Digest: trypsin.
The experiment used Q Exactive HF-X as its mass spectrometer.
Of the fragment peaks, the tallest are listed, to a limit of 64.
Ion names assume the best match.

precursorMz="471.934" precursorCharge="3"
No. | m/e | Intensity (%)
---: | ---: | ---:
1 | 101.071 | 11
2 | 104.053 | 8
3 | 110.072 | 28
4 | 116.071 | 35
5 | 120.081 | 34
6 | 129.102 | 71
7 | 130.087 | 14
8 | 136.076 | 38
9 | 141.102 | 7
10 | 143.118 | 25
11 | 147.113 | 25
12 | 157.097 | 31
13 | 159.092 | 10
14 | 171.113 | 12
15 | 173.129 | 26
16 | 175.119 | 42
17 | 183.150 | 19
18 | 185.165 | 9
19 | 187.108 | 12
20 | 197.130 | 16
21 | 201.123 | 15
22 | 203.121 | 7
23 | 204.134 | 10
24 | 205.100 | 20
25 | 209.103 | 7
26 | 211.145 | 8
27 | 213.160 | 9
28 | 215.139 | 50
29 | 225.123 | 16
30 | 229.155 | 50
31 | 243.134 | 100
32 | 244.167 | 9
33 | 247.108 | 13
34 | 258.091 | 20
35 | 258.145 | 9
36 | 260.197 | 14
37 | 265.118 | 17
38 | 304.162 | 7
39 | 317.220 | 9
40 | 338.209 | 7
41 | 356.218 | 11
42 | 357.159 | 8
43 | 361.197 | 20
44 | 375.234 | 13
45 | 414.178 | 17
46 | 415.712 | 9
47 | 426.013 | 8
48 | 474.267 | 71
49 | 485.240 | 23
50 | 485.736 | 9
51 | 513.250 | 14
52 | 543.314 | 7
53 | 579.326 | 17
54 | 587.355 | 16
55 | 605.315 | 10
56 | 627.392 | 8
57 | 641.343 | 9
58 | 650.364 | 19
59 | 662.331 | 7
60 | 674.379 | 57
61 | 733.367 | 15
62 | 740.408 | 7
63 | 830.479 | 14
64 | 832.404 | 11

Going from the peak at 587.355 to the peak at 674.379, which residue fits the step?
Peak-to-peak difference 87.024; matches serine (S), residue mass 87.032.

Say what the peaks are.
175.119 y1; 211.145 b2-17; 243.134 b4(2+); 258.145 internal SIG; 304.162 y2; 357.159 internal VPC[Carbamidomethyl]; 414.178 internal PC[Carbamidomethyl]VG; 474.267 y4; 513.250 internal PC[Carbamidomethyl]VGV; 587.355 y5; 641.343 b6; 674.379 y6; 740.408 b7; 830.479 y8

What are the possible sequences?
KVPC[Carbamidomethyl]VGVSIGIER 0.99

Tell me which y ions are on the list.
y1, y2, y4, y5, y6 and y8.

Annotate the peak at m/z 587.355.
The annotation at m/z 587.355 is y5, which stands for the last 5 residues (IGIER), charge 1+.

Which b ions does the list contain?
b4, b6 and b7.

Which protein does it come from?
histidine--tRNA ligase (DPMN_108081, A0A9D4K8E4, Dreissena polymorpha), residues 383 to 395.